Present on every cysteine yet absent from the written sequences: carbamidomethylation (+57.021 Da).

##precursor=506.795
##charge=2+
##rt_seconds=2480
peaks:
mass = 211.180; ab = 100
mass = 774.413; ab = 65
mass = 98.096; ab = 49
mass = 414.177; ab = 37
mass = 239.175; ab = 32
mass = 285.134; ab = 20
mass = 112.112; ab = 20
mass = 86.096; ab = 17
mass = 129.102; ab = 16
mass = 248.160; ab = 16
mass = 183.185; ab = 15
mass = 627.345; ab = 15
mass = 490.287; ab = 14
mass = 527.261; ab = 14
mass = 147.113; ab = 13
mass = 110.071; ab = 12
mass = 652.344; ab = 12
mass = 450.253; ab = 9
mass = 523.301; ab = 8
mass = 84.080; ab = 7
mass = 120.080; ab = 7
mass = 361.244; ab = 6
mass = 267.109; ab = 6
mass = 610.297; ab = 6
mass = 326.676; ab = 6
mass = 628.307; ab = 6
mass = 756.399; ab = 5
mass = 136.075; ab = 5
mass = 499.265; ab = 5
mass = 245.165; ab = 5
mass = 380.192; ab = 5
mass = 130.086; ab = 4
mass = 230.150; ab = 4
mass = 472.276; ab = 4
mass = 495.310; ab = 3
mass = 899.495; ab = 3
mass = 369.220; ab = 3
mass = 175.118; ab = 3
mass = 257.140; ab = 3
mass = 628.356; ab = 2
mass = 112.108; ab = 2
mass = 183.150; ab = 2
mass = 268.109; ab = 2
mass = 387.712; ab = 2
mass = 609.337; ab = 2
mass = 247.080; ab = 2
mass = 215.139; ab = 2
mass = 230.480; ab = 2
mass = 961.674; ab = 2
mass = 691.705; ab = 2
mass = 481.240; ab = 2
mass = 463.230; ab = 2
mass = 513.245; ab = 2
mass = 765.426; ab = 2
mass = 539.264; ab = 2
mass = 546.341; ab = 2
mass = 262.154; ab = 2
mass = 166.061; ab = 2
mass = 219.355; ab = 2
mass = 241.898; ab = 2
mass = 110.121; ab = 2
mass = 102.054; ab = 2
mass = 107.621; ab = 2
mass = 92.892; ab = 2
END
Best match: no reliable match
Measured neutral mass: 1011.575 Da

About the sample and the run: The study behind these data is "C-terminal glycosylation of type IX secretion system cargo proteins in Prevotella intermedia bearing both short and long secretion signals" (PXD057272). Origin (species): Prevotella intermedia ATCC 25611 = DSM 20706. The sample: strain: ATCC 25611; medium: brain-heart infusion and tryptic soy broth with hemin, vitamin K and cysteine; time: 24 h growth. Protease used: trypsin. The instrument was Orbitrap Fusion Lumos.